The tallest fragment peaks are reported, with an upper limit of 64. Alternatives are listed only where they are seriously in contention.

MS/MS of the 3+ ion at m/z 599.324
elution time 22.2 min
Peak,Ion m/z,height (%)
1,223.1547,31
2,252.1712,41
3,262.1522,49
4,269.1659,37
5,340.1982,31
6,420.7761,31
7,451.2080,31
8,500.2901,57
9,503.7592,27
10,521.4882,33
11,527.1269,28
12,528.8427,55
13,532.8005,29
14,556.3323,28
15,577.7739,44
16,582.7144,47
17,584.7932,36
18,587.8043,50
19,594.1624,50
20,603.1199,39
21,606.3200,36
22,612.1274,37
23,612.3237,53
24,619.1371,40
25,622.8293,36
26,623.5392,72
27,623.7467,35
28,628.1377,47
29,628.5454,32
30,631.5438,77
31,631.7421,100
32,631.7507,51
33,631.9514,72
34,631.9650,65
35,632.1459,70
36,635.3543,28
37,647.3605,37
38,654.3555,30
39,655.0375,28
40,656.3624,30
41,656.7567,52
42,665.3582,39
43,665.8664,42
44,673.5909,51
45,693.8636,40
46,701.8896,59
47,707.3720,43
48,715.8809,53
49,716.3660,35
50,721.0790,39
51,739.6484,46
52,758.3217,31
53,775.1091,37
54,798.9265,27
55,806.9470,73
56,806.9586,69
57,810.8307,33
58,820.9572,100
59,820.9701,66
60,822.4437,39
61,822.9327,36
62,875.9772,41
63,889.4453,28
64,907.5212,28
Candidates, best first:
  RGAAVDFTARNGITPLH - 90%
Modifications: none
Intensity explained: 13%
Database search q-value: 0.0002
Protein: Ankyrin-2 (Ank2, Q8C8R3)
Location: 255-271
Species: Mus musculus
Observed mass: 1794.950 Da
Fragment ions: 269.1659 y2+; 656.3624 b13-H2O++; 665.3582 b13++; 707.3720 b14-NH3++; 715.8809 b14++; 820.9572 b16++; 889.4453 b9+; 907.5212 y8+

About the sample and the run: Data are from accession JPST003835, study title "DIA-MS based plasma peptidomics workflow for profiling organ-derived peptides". Biological source: Mus musculus. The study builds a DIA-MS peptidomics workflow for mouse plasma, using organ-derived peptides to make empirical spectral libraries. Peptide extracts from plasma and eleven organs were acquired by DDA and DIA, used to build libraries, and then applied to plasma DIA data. The sample: material: cerebellum; extract: endogenous peptide extract. Prep note: protease digestion skipped. Instrument: timsTOF HT.